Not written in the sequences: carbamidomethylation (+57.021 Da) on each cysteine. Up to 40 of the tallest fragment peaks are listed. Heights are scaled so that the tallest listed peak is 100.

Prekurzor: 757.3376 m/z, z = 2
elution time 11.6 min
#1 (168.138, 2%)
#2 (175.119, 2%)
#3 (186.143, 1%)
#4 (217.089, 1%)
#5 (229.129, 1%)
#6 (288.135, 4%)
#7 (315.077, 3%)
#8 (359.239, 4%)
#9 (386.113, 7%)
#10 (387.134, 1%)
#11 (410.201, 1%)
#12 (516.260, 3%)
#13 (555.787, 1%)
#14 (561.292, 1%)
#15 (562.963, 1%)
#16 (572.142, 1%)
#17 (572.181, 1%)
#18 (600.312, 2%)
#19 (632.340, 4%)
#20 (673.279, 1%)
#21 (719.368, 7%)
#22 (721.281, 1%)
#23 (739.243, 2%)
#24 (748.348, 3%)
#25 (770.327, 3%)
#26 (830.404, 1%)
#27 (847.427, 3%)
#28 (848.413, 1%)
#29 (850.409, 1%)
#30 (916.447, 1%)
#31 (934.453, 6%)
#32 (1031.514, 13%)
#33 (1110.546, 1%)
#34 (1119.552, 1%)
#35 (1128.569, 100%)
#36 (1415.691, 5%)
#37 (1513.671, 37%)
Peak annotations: y1+ +R (175.119), y3+ +LA (359.239), y5+ +SD (561.292), y6+ +A (632.340), y7+ +S (719.368), y8+ +Q (847.427), y9+ +S (934.453), y10+ +P (1031.514), y10++ (516.260), y11+ +P (1128.569), y12++ +A (600.312), b2+ +S[Phospho]F (315.077), b3+ +A (386.113), y2-NH3+ (229.129), y8-NH3+ (830.404), y9-H2O+ (916.447), y11-H2O+ (1110.546), y11-H2O++ (555.787), b3-H3PO4+ (288.135), parent+ (1513.671), int. PPSQ (410.201)
Candidate sequences:
#1 S[Phospho]FAPPSQSASDLAR (firm, 99%)
Mods: phosphorylation on S1 | Calculated mass: 1512.6610 Da | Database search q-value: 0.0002

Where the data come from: Enzyme used for proteolysis: trypsin. Measurements were performed with TripleTOF 5600 as the instrument.